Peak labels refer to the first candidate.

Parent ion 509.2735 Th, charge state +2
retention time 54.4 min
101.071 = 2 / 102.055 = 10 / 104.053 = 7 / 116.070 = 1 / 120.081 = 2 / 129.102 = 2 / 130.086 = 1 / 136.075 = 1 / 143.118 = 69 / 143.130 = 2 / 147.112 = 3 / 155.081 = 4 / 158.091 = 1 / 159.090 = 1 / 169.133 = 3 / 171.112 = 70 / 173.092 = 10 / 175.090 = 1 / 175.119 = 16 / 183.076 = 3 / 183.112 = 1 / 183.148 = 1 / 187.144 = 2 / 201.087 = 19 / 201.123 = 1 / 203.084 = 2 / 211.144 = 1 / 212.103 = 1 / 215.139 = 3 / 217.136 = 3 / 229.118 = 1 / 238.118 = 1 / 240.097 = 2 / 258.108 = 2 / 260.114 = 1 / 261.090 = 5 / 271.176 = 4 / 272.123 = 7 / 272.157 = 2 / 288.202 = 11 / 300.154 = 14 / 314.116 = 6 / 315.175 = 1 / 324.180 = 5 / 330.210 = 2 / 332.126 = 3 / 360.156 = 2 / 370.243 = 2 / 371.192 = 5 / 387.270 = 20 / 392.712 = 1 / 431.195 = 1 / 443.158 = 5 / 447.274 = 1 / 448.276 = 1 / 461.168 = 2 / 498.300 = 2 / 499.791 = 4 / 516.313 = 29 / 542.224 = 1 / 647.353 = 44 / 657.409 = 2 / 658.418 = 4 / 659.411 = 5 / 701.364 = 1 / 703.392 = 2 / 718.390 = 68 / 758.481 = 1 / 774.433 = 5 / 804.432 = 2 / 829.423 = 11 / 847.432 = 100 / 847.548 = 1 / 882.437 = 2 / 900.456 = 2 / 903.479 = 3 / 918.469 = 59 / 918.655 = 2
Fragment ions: 102.055 = E immonium; 104.053 = M immonium; 143.118 = a2; 158.091 = y1-NH3; 171.112 = b2; 173.092 = internal AE-CO; 175.090 = internal AM-CO; 175.119 = y1; 183.076 = internal AE-H2O; 201.087 = internal AE; 201.123 = internal EV-CO; 203.084 = internal AM; 229.118 = internal EV; 261.090 = internal ME; 271.176 = y2-NH3; 272.123 = internal AEA; 272.157 = a3; 288.202 = y2; 300.154 = b3; 314.116 = internal EAM-H2O; 315.175 = y5-H2O++; 324.180 = y5++; 332.126 = internal EAM; 360.156 = internal MEV; 370.243 = y3-NH3; 371.192 = b4; 387.270 = y3; 431.195 = internal AMEV; 461.168 = internal EAME; 498.300 = y4-H2O; 516.313 = y4; 647.353 = y5; 701.364 = y6-NH3; 718.390 = y6; 829.423 = y7-H2O; 847.432 = y7; 900.456 = y8-H2O; 918.469 = y8
Sequences that fit:
#1 VAEAMEVLR (0.99)
PTMs: none
Matched intensity: 88%
Precursor neutral mass: 1016.532 Da
Order not fixed by the main ion series: none

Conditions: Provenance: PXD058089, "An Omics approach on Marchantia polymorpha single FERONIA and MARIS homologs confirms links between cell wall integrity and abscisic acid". Biological source: Marchantia polymorpha. Experimental condition: run type: fraction series; material: thallus with rhizoids; pooled conditions: Tak-1, Tak-2, Mpfer-1, Mpmri-1; extract: strong cation exchange fractionation; fraction: SCX fraction 5. Enzymatic digestion was performed using trypsin. Note that the data were acquired on Q Exactive Plus with HCD fragmentation.